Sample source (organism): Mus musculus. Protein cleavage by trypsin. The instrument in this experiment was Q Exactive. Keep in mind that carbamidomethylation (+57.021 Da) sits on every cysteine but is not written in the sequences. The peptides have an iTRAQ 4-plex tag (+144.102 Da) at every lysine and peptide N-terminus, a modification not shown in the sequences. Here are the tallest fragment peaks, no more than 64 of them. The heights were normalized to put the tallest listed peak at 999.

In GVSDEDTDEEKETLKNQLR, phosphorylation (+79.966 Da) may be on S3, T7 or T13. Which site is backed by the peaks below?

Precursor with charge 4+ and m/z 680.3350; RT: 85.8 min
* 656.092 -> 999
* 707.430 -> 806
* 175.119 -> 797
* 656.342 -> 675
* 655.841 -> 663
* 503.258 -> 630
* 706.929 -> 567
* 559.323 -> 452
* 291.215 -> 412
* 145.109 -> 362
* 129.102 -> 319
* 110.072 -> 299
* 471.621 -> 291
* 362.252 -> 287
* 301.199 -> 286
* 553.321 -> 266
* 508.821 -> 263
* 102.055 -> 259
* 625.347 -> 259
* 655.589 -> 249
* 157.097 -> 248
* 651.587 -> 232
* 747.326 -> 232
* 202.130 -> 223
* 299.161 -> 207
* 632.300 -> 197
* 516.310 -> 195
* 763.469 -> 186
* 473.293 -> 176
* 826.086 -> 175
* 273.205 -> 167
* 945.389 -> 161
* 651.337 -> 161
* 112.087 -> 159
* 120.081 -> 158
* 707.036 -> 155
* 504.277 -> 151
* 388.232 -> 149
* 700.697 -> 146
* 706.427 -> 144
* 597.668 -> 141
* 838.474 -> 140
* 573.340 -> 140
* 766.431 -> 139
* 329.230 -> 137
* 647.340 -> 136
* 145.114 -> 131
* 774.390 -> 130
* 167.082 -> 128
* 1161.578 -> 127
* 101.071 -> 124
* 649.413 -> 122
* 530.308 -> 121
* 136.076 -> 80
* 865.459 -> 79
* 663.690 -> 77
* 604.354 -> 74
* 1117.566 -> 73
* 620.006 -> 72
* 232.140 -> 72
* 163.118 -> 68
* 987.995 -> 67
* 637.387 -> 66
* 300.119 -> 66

The ion evidence from b4 at 503.258, b5 at 632.300 and b6 at 747.326 matches a modified T7 and not a modification on S3. The signal assigned to y7++ at 508.821, y10+++ at 516.310 and y11+++ at 559.323 is compatible with T7 and not with T13. The modification sits at T7, so the peptide is GVSDEDT(+79.97)DEEKETLKNQLR.

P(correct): 95%
Competing matches: GVSDEDTDEEKET(+79.97)LKNQLR	5%
Fragment matches, taking the likeliest candidate:
imm Q: 101.071
imm E: 102.055
imm R-NH3: 112.087
intact tag: 145.109
y1: 175.119
b1: 202.130
a2: 273.205
b2: 301.199
b3: 388.232
y9+++: 473.293
b4: 503.258
y7++: 508.821
y10+++: 516.310
y4: 530.308
y11+++: 559.323
y8++: 573.340
y12+++: 597.668
b5: 632.300
prec-H3PO4++++: 655.841
prec-H3PO4++++ 13C: 656.092
prec-H3PO4++++ 13C2: 656.342
b6: 747.326
y11++: 838.474
b8-H3PO4: 945.389